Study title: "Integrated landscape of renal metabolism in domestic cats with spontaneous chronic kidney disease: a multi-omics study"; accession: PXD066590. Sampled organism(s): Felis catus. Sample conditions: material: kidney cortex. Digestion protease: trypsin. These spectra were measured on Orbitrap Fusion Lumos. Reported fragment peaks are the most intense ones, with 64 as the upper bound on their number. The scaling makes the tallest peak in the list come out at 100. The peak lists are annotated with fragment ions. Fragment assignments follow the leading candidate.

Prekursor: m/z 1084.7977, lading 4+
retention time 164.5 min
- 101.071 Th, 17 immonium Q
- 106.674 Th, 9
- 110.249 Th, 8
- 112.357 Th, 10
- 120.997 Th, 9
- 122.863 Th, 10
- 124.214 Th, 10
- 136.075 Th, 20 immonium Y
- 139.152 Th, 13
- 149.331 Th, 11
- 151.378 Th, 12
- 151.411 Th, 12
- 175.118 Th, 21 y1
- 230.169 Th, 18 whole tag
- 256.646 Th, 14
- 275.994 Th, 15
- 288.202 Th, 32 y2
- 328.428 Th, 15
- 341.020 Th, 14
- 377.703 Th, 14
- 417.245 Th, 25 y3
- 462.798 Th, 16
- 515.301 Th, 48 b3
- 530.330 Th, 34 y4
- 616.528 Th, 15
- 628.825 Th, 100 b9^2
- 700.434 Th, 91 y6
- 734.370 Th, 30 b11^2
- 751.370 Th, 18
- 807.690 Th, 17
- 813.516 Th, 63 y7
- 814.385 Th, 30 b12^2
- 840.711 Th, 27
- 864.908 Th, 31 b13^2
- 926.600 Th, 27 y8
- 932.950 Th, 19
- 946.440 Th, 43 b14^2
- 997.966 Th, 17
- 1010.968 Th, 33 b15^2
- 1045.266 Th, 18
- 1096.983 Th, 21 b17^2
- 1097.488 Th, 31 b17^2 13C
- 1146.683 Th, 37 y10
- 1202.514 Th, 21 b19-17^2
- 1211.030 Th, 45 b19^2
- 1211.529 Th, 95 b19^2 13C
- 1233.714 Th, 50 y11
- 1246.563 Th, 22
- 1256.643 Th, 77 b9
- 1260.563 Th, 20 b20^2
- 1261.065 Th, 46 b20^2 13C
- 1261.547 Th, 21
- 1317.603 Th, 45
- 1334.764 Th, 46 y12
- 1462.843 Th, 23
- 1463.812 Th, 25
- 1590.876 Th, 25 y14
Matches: {"(tmt)-LGDLRNENDPNC(cam)TYEGDNNVLLQQTSGYLLGLLELR": "99%"}
Mods: a TMT 6/10/11-plex tag on the N-terminus and carbamidomethylation on C12
Formula: C183[13C]4H300N51[15N]O64S
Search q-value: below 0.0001
Protein match: Acyl-coenzyme A oxidase (ACOX3, A0ABI7Z2U2)
Position in protein: 437-472
Order not fixed by the main ion series: L1-D3, L4-D9, P10-N11, G16-D17, G27-Y28, G31-L32